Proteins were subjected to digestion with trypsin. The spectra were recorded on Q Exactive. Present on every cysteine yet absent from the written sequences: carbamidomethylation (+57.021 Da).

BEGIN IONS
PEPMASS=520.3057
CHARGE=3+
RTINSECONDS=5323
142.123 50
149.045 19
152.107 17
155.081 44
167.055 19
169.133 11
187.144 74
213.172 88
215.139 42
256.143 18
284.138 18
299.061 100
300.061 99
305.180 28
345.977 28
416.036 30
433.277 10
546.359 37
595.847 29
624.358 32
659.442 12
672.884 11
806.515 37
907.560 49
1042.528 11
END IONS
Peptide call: LTPGPWTFILKGTK
Confidence: high
Alternatives: none
Elemental formula: C76H119N17O18
Calculated monoisotopic mass: 1557.8919 Da
Intensity explained: 40%
Bonds covered: 9 of 13
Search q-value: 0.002
Measured neutral mass: 1557.895 Da
Annotated peaks: 187.144 a2 | 907.560 y8 | 215.139 b2 | 546.359 y5 | 806.515 y7 | 624.358 y11(2+) | 595.847 y10(2+) | 305.180 y3 | 659.442 y6 | 672.884 y12(2+) | 433.277 y4